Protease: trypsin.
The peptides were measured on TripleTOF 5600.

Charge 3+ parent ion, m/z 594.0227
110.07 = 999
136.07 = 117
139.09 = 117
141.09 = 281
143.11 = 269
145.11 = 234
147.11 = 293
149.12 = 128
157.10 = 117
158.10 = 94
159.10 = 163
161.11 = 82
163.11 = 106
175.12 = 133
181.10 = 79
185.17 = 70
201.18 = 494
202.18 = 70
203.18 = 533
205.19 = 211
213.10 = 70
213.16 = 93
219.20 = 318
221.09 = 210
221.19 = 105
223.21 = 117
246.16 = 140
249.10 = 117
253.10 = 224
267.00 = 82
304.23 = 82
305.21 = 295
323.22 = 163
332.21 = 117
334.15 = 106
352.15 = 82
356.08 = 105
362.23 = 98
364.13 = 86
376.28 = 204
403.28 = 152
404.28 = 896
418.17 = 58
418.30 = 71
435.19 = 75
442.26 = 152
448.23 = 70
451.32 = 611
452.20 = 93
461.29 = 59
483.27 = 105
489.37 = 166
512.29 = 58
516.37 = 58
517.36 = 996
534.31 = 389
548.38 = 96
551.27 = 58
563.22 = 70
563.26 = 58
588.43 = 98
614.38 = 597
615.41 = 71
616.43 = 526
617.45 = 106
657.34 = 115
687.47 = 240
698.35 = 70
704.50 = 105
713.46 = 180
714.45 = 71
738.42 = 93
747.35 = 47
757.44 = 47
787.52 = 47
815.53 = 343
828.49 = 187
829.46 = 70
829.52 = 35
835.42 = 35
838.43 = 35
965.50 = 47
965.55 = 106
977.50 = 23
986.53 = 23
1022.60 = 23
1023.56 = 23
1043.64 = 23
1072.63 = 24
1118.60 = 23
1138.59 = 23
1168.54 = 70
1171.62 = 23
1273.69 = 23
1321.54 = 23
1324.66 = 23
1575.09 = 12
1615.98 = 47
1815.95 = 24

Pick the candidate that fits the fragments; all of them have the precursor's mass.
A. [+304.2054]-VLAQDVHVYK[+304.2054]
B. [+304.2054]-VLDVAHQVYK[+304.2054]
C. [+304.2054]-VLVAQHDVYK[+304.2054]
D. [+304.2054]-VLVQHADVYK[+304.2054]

Choice C, [+304.2054]-VLVAQHDVYK[+304.2054].

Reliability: high
Fragment matches: 110.07 (imm(H)), 136.07 (imm(Y)), 185.17 (int(LV-CO)), 213.16 (int(LV)), 305.21 (whole tag), 376.28 (a1), 404.28 (b1), 451.32 (y1), 483.27 (y5++), 489.37 (a2), 517.36 (b2), 534.31 (b7++), 588.43 (a3), 614.38 (y2), 616.43 (b3), 687.47 (b4), 713.46 (y3), 815.53 (b5), 828.49 (y4), 965.55 (y5)